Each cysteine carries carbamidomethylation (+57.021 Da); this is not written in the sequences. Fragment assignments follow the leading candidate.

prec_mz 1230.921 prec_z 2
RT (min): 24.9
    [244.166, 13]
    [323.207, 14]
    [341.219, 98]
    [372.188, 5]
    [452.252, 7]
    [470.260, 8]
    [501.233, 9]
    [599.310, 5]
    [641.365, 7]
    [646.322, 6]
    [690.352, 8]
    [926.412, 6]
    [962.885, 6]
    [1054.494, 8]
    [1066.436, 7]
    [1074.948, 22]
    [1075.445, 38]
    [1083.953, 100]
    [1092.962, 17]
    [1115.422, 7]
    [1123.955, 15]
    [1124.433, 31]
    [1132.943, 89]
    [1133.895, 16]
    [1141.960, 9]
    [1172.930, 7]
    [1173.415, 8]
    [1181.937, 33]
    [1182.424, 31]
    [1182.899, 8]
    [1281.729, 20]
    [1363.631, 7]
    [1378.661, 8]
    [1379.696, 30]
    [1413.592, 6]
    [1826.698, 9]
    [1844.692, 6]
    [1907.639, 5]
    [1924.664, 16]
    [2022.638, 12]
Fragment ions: 244.166 y(2) +PK | 341.219 y(3) +P | 470.260 y(4) +E | 599.310 y(5) +E | 372.188 b(3) +NKE | 501.233 b(4) +E | 323.207 y(3)-18 | 452.252 y(4)-18 | 926.412 y(8)-98 | 1054.494 y(9)-98 | 1413.592 y(12)-98 | 2022.638 b(16)-98 | 1181.937 parent-98(2+)
Shortlist:
- NKEES[+79.9663]S[+79.9663]DDEDKES[+79.9663]EEEPPK (confidence 95%)
Molecular formula: C88H140N23O53P3
Theoretical neutral mass: 2459.8180 Da
Matched intensity: 30%
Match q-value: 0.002
Organism: Homo sapiens

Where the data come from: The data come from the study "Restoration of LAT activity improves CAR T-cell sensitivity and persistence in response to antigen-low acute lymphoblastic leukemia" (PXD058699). Sample organism: Homo sapiens. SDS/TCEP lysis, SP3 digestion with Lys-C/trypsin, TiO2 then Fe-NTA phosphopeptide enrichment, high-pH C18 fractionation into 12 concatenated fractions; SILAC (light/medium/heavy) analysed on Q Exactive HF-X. Recorded for this sample: strain: Jurkat (CD22BBz CAR clone) co-incubated with NALM6; material: cells; time: 15 min co-incubation; extract: phosphopeptides (TiO2 and Fe-NTA enrichment); fraction: high pH fraction 11. Protease used: trypsin. Instrument and fragmentation method: Q Exactive HF-X, HCD.